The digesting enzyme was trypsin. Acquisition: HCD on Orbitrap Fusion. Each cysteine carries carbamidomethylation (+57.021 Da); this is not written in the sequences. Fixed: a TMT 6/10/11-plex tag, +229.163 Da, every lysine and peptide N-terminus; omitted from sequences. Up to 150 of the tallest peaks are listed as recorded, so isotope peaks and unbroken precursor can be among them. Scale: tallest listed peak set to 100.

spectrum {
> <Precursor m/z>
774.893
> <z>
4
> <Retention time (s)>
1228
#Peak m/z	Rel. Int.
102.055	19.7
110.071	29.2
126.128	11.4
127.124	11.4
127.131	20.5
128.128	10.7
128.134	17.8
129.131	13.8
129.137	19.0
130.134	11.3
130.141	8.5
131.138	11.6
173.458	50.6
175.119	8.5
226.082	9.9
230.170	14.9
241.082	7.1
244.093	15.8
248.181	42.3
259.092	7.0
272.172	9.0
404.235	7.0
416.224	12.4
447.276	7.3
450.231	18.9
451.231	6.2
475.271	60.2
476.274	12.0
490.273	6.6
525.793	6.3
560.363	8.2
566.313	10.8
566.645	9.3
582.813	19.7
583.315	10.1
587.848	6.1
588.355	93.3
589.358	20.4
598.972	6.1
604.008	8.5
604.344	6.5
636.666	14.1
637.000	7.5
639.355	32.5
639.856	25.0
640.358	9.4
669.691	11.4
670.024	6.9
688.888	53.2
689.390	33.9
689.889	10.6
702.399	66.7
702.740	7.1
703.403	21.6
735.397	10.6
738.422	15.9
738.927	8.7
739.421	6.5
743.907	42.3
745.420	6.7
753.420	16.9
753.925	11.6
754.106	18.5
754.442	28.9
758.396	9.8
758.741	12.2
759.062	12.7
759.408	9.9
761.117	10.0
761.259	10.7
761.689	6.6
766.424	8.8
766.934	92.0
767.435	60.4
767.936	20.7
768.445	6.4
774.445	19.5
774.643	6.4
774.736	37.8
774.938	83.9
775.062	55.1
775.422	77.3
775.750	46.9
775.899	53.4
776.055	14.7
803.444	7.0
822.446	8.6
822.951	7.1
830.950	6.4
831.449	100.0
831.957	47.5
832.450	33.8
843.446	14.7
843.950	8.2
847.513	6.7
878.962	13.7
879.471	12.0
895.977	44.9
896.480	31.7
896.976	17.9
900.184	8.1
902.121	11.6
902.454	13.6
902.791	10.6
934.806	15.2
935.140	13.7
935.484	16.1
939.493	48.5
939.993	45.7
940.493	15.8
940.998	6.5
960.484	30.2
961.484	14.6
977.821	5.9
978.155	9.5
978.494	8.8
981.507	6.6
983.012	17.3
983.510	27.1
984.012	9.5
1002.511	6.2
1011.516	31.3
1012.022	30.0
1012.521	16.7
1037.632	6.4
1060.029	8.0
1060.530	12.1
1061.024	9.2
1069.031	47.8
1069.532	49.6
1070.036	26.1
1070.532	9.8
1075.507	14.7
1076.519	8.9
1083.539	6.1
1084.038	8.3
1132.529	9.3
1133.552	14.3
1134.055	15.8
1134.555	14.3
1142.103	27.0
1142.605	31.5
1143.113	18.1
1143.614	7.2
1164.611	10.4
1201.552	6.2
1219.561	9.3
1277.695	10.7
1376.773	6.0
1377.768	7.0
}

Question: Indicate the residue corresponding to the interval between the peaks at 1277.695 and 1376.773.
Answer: Measured gap 99.078 versus residue mass 99.068: a match to valine (V).

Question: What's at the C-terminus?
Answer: Arginine (R).

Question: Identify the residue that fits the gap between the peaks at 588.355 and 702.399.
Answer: Gap: 114.044 | Match: asparagine (N) | Residue mass: 114.043

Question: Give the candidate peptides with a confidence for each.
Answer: SSAINEEDGSSEEGVVINAGKDSTSR
P(correct): 99%

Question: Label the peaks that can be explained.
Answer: 831.449: b6, 588.355: b4, 766.934: y13++, 702.399: b5, 767.435: y13++ 13C, 475.271: b3, 688.888: y11++, 1069.532: y19++ 13C, 939.493: y16++, 1069.031: y19++, 939.993: y16++ 13C, 895.977: y15++, 689.390: y11++ 13C, 832.450: b6 13C, 639.355: y10++, 896.480: y15++ 13C, 1011.516: y18++, 960.484: b7, 1012.022: y18++ 13C, 983.510: y17++ 13C, 1070.036: y19++ 13C2, 639.856: y10++ 13C, 703.403: b5 13C, 767.936: y13++ 13C2, 127.131: reporter ion, 589.358: b4 13C, 102.055: imm(E), 582.813: y9++, 129.137: reporter ion, 450.231: y4, 896.976: y15++ 13C2, 128.134: reporter ion, 983.012: y17++, 1012.521: y18++ 13C2, 738.422: y12++, 244.093: NE internal, 1134.055: y20++ 13C, 940.493: y16++ 13C2, 230.170: cleaved tag, 1075.507: b8, 961.484: b7 13C, 1134.555: y20++ 13C2, 1133.552: y20++, 129.131: reporter ion, 1060.530: y19-NH3++, 476.274: b3 13C, 131.138: reporter ion, 127.124: reporter ion, 126.128: reporter ion, 130.134: reporter ion, 128.128: reporter ion, 1277.695: y10, 689.889: y11++ 13C2, 1164.611: y9, 583.315: y9++ 13C, 226.082: NE-H2O internal, 1070.532: y19++ 13C3, 984.012: y17++ 13C2, 640.358: y10++ 13C2, 1132.529: b9, 1219.561: b10, 1061.024: y19-NH3++ 13C, 1076.519: b8 13C, 738.927: y12++ 13C, 822.446: y14-H2O++, 130.141: reporter ion, 175.119: y1, 560.363: a4, 1060.029: y19-H2O++, 447.276: a3, 822.951: y14-H2O++ 13C, 241.082: EE-H2O internal, 1377.768: y11 13C, 404.235: b2, 259.092: EE internal, 803.444: a6, 490.273: y7++, 940.998: y16++ 13C3, 768.445: y13++ 13C3, 525.793: y8++, 1201.552: b10-H2O, 451.231: y4 13C, 1002.511: y18-H2O++, 1376.773: y11

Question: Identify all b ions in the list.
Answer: b2, b3, b4, b5, b6, b7, b8, b9 and b10.